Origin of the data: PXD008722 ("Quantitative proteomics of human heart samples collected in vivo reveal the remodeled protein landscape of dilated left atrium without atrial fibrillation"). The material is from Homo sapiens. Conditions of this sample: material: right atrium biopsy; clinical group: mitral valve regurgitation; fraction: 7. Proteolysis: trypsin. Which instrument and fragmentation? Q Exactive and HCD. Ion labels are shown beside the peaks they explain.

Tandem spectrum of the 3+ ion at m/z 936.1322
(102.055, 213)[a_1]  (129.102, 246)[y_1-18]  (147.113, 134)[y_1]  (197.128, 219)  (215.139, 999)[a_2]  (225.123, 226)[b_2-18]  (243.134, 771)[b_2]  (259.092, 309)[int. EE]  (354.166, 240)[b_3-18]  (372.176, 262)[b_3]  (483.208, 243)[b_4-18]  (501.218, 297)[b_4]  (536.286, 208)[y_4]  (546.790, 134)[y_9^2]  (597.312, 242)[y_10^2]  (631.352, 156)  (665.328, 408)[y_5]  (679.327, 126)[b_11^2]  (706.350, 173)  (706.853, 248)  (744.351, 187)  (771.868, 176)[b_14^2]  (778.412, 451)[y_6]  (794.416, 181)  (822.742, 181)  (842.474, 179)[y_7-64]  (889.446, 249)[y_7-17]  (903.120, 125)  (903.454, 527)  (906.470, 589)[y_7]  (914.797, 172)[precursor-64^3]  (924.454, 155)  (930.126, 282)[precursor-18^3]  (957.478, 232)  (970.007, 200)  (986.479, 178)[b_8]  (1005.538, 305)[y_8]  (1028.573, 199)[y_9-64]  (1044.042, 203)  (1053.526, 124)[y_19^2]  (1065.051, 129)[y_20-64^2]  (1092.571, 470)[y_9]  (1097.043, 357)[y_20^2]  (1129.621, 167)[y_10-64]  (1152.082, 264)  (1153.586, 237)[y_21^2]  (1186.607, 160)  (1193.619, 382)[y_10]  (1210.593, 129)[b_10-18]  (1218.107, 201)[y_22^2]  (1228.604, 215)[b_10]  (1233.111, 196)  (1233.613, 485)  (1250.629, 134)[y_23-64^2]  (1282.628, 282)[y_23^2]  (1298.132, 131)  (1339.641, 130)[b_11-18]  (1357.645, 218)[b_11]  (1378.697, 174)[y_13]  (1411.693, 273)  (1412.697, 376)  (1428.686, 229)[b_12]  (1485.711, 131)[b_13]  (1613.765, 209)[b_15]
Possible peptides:
- ELEEISERLEEAGGATSVQIEM[+15.9949]NKK, 0.99
Elemental formula: C116H196N32O46S
Theoretical neutral mass: 2805.3702 Da
Intensity explained: 72%